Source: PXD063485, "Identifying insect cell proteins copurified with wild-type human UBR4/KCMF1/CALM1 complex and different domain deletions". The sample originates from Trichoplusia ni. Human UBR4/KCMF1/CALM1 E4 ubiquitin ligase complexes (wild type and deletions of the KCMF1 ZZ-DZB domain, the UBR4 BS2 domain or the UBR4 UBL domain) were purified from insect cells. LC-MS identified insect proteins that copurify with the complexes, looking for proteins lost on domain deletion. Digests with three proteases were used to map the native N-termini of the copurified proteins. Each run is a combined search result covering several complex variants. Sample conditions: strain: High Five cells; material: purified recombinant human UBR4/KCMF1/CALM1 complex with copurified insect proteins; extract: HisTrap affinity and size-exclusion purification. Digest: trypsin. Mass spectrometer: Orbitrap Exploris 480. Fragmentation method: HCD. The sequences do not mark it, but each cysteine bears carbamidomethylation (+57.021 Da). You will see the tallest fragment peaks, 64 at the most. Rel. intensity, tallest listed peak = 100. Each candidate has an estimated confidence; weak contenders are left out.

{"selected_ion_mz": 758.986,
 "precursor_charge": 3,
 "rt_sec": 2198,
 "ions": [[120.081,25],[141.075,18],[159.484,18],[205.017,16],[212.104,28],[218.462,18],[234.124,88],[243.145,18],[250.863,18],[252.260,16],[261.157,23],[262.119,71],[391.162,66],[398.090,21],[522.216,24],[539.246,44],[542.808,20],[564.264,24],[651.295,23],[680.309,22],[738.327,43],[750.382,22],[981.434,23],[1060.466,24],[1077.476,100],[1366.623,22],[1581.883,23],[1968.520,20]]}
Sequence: NFEAEASCSTTPNQSSSSENK, 0.90
Modifications: only the fixed ones
Bonds covered: 7 of 20
Protein's organism: Trichoplusia ni
Precursor neutral mass: 2273.936 Da
Residues whose order the peaks leave open: N1-F2, A4-T11, P12-Q14, S17-E19, N20-K21
Annotation:
* 261.157 = y2 +NK
* 564.264 = y5 +SSE
* 651.295 = y6 +S
* 738.327 = y7 +S
* 1077.476 = y10 +PNQ
* 539.246 = y10++
* 262.119 = b2 +NF
* 391.162 = b3 +E
* 243.145 = y2-H2O
* 234.124 = a2
* 212.104 = int(PN)
* 120.081 = immonium F